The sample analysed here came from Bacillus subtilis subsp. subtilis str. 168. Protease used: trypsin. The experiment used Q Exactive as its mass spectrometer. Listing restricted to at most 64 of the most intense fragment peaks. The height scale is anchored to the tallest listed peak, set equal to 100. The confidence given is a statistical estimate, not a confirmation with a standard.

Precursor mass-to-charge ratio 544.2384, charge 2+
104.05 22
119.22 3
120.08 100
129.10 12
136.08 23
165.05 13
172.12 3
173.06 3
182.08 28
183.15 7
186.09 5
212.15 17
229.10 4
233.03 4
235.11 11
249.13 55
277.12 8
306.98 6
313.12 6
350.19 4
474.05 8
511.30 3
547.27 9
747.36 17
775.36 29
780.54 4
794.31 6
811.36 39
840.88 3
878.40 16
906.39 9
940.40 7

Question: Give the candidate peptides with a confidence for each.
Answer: FENRPMMY
Confidence: confident, 98%
Alternatives: -

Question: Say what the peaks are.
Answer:
  120.08 immonium F
  249.13 a_2
  811.36 y_6
  775.36 b_6
  182.08 y_1
  136.08 immonium Y
  104.05 immonium M
  747.36 a_6
  878.40 a_7
  906.39 b_7
  547.27 b_4
  277.12 b_2
  940.40 y_7
  313.12 y_2
  229.10 internal-PM

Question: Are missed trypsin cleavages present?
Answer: It has none.

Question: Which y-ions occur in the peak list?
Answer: y1, y2, y6 and y7.

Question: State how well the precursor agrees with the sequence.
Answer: A theoretical m/z of 544.2386 puts the error at -0.4 ppm.

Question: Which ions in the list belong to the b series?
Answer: b2, b4, b6 and b7.